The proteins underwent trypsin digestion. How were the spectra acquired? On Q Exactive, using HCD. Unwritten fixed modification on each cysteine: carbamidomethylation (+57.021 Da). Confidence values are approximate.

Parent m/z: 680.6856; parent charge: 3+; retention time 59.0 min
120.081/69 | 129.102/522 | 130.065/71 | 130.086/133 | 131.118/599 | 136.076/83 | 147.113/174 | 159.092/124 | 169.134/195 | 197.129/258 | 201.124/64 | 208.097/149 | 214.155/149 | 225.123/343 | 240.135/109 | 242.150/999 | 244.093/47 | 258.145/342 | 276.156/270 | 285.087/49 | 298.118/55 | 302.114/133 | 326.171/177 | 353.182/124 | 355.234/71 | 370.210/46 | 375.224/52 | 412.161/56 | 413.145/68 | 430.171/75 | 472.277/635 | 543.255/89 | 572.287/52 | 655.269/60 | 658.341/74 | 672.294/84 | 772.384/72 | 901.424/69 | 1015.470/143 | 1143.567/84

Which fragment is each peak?
147.113: y1 +K; 276.156: y2 +E; 375.224: y3 +V; 472.277: y4 +P; 658.341: y6 +GE; 772.384: y7 +N; 901.424: y8 +E; 1015.470: y9 +N; 1143.567: y10 +K; 572.287: y10²⁺; 242.150: b2 +IQ; 355.234: b3 +L; 129.102: y1-H2O; 130.086: y1-NH3; 258.145: y2-H2O; 225.123: b2-NH3; 214.155: a2; 169.134: int(PV-CO); 197.129: int(PV); 244.093: int(NE); 302.114: int(WD); 326.171: int(EPV); 370.210: int(QLQ); 430.171: int(QWD); 543.255: int(LQWD); 159.092: W immonium

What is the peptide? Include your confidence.
  IQLQWDIKNENGEPVEK (prob. 99%)

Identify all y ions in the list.
y1, y2, y3, y4, y6, y7, y8, y9 and y10.

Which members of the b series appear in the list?
b2 and b3.